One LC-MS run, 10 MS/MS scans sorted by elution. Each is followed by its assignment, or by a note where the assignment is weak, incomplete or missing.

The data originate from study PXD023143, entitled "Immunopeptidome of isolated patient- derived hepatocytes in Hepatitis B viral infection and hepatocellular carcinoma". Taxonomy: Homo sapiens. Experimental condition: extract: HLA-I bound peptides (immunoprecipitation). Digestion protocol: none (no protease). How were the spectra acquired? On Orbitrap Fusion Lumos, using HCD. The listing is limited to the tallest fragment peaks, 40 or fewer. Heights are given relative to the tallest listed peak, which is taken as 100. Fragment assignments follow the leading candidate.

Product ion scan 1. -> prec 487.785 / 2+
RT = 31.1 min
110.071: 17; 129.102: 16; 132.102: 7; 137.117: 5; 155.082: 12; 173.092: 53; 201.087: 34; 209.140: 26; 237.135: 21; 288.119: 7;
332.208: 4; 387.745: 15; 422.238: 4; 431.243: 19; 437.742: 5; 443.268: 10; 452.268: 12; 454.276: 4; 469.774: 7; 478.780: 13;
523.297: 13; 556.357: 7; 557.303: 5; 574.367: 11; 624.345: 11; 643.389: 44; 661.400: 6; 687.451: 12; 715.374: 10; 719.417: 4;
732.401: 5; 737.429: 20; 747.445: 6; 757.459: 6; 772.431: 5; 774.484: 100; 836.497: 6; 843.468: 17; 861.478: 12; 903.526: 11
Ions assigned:
m/z 132.102: y1 +L
m/z 574.367: y5
m/z 687.451: y6 +I
m/z 774.484: y7 +S
m/z 387.745: y7²⁺
m/z 903.526: y8 +E
m/z 452.268: y8²⁺
m/z 201.087: b2 +AE
m/z 288.119: b3 +S
m/z 557.303: b5 +IR
m/z 715.374: b7 +TG
m/z 843.468: b8 +K
m/z 422.238: b8²⁺
m/z 556.357: y5-H2O
m/z 757.459: y7-NH3
m/z 173.092: a2
m/z 478.780: precursor-H2O²⁺
Top candidate: AESIRTGKL
Chance of being right: 99%
Chemical formula: C41H75N13O14 | Residues whose order the peaks leave open: T6-G7

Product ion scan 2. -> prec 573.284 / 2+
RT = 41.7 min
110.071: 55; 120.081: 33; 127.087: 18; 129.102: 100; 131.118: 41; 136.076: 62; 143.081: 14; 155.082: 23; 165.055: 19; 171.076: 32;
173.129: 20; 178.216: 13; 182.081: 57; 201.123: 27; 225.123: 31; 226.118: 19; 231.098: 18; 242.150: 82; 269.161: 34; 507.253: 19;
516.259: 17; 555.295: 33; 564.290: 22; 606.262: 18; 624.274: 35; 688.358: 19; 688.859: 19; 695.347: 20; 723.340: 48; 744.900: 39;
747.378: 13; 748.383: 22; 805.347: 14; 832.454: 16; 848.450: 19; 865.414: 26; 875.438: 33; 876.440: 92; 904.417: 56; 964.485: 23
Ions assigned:
m/z 182.081: y1 +Y
m/z 805.347: y7
m/z 904.417: y8 +V
m/z 242.150: b2 +LQ
m/z 865.414: b8
m/z 964.485: b9 +V
m/z 225.123: b2-NH3
m/z 110.071: Imm-H
m/z 136.076: Imm-Y
Top candidate: LQVEGHSNVY
Chance of being right: 90%
Chemical formula: C50H76N14O17 | Residues whose order the peaks leave open: L1-Q2, E4-N8

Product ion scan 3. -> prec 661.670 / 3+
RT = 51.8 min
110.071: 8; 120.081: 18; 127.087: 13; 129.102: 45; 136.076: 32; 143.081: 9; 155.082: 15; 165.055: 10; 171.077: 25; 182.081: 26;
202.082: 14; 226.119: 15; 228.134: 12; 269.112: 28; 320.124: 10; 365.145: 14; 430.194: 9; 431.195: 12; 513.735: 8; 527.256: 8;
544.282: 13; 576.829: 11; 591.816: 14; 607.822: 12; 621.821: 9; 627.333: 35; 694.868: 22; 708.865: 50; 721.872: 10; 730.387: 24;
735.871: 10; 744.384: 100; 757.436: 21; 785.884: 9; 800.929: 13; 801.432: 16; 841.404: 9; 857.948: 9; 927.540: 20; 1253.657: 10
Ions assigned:
m/z 182.081: y1 +Y
m/z 269.112: y2 +S
m/z 591.816: b10²⁺
m/z 1253.657: b11 +A
m/z 627.333: b11²⁺
m/z 708.865: b12²⁺ +Y
m/z 744.384: b13²⁺ +A
m/z 800.929: b14²⁺ +I
m/z 857.948: b15²⁺ +N
m/z 365.145: y3-H2O
m/z 735.871: b13-NH3²⁺
m/z 202.082: int. NS
m/z 228.134: int. LN
m/z 136.076: Imm-Y
m/z 801.432: b14²⁺ iso1
Top candidate: KLNIARNEQDAYAINSY
Chance of being right: 90%
Chemical formula: C86H135N25O29 | Residues whose order the peaks leave open: K1-D10

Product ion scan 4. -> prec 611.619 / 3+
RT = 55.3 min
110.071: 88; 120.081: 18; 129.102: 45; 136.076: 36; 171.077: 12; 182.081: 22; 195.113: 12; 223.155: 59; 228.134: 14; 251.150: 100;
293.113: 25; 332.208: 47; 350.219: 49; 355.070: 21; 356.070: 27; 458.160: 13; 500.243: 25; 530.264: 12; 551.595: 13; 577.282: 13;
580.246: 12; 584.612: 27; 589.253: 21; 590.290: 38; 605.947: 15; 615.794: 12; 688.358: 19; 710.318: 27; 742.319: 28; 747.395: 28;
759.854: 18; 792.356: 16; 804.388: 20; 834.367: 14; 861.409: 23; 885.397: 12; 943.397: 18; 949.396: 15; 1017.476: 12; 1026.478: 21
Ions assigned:
m/z 182.081: y1 +Y
m/z 458.160: y3 +M[+15.9949]E
m/z 834.367: y6 +FTK
m/z 949.396: y7 +D
m/z 742.319: y11²⁺
m/z 251.150: b2 +HL
m/z 350.219: b3 +V
m/z 747.395: b6 +PWN
m/z 500.243: b8²⁺ +HD
m/z 293.113: y2-H2O
m/z 885.397: y7-CH4SO
m/z 710.318: y11-CH4SO²⁺
m/z 332.208: b3-H2O
m/z 615.794: b10-NH3²⁺
m/z 223.155: a2
m/z 590.290: precursor-CH4SO³⁺
m/z 605.947: precursor-NH3³⁺
m/z 110.071: Imm-H
m/z 120.081: Imm-F
m/z 136.076: Imm-Y
Top candidate: HLVPWNHDFTKM[+15.9949]EY
Chance of being right: 99%
Chemical formula: C85H117N21O23S | Residues whose order the peaks leave open: H1-L2, P4-N6, F9-K11, M12-E13

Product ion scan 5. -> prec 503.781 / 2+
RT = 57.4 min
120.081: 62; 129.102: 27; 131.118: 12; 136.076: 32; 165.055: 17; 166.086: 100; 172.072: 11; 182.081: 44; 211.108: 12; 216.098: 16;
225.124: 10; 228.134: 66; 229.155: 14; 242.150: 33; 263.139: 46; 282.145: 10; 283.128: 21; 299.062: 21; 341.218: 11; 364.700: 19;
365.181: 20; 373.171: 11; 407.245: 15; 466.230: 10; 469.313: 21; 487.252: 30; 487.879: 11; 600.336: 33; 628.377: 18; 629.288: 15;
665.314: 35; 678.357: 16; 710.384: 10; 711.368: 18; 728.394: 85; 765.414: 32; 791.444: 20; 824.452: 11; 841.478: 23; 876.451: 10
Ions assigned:
m/z 166.086: y1 +F
m/z 765.414: y7
m/z 242.150: b2 +LQ
m/z 469.313: b4 +KV
m/z 728.394: b7 +SGD
m/z 364.700: b7²⁺
m/z 841.478: b8 +I
m/z 876.451: y8-NH3
m/z 225.124: b2-NH3
m/z 710.384: b7-H2O
m/z 711.368: b7-NH3
m/z 824.452: b8-NH3
m/z 373.171: int. SGDI
m/z 120.081: Imm-F
Top candidate: LQKVSGDIF
Chance of being right: 50%
Alternatives: LQKETQIF (prob. 50%)
Different peptides fit this precursor.

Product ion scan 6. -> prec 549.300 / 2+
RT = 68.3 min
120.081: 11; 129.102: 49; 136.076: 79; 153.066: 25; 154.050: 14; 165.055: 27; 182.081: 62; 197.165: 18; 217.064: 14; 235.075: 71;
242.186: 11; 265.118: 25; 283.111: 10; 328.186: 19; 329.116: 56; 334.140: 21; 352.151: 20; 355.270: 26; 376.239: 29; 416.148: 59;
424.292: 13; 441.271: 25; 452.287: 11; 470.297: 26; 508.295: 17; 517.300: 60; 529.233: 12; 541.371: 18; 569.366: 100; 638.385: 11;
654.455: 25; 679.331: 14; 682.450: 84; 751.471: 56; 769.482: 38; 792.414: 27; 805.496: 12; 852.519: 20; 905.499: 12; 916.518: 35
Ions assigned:
m/z 182.081: y1 +Y
m/z 329.116: y2 +M[+15.9949]
m/z 416.148: y3 +S
m/z 529.233: y4 +I
m/z 242.186: b2 +KL
m/z 355.270: b3 +I
m/z 470.297: b4 +D
m/z 569.366: b5 +V
m/z 682.450: b6 +I
m/z 769.482: b7 +S
m/z 916.518: b8 +M[+15.9949]
m/z 265.118: y2-CH4SO
m/z 352.151: y3-CH4SO
m/z 679.331: y6-CH4SO
m/z 792.414: y7-CH4SO
m/z 905.499: y8-CH4SO
m/z 452.287: b4-H2O
m/z 751.471: b7-H2O
m/z 376.239: b7-H2O²⁺
m/z 852.519: b8-CH4SO
m/z 541.371: a5
m/z 654.455: a6
m/z 517.300: precursor-CH4SO²⁺
m/z 217.064: int. SM[+15.9949]-H2O
m/z 235.075: int. SM[+15.9949]
m/z 328.186: int. IDV
m/z 441.271: int. LIDV
m/z 136.076: Imm-Y
Top candidate: KLIDVISM[+15.9949]Y
Chance of being right: 99%
Chemical formula: C50H84N10O15S | Residues whose order the peaks leave open: K1-L2

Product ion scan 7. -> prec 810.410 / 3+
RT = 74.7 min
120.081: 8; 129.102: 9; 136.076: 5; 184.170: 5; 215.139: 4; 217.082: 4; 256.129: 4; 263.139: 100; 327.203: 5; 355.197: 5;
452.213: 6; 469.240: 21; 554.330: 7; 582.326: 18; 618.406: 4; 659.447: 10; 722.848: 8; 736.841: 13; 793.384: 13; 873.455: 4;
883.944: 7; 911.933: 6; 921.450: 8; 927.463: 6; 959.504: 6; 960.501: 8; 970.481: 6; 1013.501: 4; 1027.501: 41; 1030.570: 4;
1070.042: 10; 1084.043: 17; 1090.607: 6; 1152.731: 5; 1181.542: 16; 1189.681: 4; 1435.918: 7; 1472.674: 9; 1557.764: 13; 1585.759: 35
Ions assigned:
m/z 263.139: y2 +PF
m/z 1181.542: b11
m/z 1472.674: b14 +PGH
m/z 736.841: b14²⁺
m/z 1585.759: b15 +I
m/z 793.384: b15²⁺
m/z 970.481: b19²⁺
m/z 1027.501: b20²⁺ +N
m/z 1084.043: b21²⁺ +I
m/z 911.933: b18-H2O²⁺
m/z 1557.764: a15
m/z 256.129: int. PGT
m/z 327.203: int. VNI
m/z 355.197: int. PGTV
m/z 469.240: int. PGTVN
m/z 582.326: int. PGTVNI
m/z 120.081: Imm-F
Top candidate: GTEPEPRDGIEPGHIPGTVNIPF
Chance of being right: 90%
Chemical formula: C108H165N29O35 | Residues whose order the peaks leave open: G1-E11, P12-H14, P16-V19, P22-F23

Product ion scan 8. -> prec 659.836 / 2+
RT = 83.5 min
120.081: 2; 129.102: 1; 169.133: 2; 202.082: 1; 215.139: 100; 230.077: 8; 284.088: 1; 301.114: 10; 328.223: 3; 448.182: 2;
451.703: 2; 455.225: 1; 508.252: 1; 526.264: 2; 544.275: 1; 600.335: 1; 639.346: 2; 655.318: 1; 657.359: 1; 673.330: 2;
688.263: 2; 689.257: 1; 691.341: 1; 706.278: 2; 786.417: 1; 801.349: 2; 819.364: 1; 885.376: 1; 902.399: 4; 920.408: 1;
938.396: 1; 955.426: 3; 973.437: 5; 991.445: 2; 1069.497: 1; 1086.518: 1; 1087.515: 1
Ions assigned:
m/z 215.139: y2 +PV
m/z 328.223: y3 +L
m/z 230.077: b2 +ND
m/z 301.114: b3 +A
m/z 448.182: b4 +F
m/z 706.278: b8
m/z 819.364: b9 +L
m/z 920.408: b10 +T
m/z 991.445: b11 +A
m/z 284.088: b3-NH3
m/z 688.263: b8-H2O
m/z 689.257: b8-NH3
m/z 801.349: b9-H2O
m/z 902.399: b10-H2O
m/z 973.437: b11-H2O
m/z 1086.518: b12-H2O
m/z 202.082: a2
m/z 120.081: Imm-F
m/z 1087.515: b12-H2O iso1
Top candidate: NDAFGGGSLTALPV
Chance of being right: 99%
Chemical formula: C58H91N15O20 | Residues whose order the peaks leave open: N1-D2, G5-S8, P13-V14

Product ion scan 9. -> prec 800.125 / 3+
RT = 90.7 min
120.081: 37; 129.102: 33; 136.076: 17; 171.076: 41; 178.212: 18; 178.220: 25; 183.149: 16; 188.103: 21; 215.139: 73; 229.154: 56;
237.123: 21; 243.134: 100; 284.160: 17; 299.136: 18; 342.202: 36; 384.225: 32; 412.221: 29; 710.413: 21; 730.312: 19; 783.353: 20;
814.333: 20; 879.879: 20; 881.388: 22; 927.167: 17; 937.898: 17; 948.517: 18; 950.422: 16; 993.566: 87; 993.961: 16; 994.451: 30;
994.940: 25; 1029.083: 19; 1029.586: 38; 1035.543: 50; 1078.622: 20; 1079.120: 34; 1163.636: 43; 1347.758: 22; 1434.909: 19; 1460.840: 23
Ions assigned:
m/z 948.517: y8
m/z 1035.543: y9 +S
m/z 1163.636: y10 +K
m/z 1347.758: y12 +AI
m/z 1460.840: y13 +I
m/z 993.566: y18²⁺
m/z 1029.083: y19²⁺ +A
m/z 1078.622: y20²⁺ +V
m/z 243.134: b2 +LE
m/z 342.202: b3 +V
m/z 710.413: b7
m/z 215.139: a2
m/z 120.081: Imm-F
m/z 1029.586: y19²⁺ iso1
m/z 1079.120: y20²⁺ iso1
Top candidate: LEVAPISDIIAIKSPDTFVRTI
Chance of being right: 90%
Chemical formula: C110H184N26O33 | Residues whose order the peaks leave open: L1-E2, P5-S7, D8-I9, A11-I12, P15-I22

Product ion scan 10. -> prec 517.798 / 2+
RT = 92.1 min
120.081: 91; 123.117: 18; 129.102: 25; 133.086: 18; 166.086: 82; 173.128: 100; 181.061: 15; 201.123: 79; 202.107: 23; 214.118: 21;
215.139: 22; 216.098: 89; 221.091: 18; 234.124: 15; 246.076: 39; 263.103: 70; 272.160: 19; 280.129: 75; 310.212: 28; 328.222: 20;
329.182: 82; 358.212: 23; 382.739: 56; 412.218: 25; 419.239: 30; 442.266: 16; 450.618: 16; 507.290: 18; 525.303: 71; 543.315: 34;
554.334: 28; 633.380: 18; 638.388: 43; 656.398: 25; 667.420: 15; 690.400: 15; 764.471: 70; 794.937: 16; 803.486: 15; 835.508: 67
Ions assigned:
m/z 166.086: y1 +F
m/z 280.129: y2 +N
m/z 216.098: b2 +SQ
m/z 329.182: b3 +L
m/z 442.266: b4 +I
m/z 543.315: b5 +T
m/z 656.398: b6 +L
m/z 263.103: y2-NH3
m/z 525.303: b5-H2O
m/z 638.388: b6-H2O
m/z 214.118: int. VN
m/z 215.139: int. IT
m/z 310.212: int. LIT-H2O
m/z 328.222: int. LIT
m/z 120.081: Imm-F
Top candidate: SQLITLVNF
Chance of being right: 99%
Chemical formula: C48H79N11O14 | Residues whose order the peaks leave open: S1-Q2
Probably mixed in: SLAPLFFKL, charge 2, m/z 518.32; its peaks: b2 201.123, b3 272.160, y4 554.334, y5 667.420, y6 764.471, y7 835.508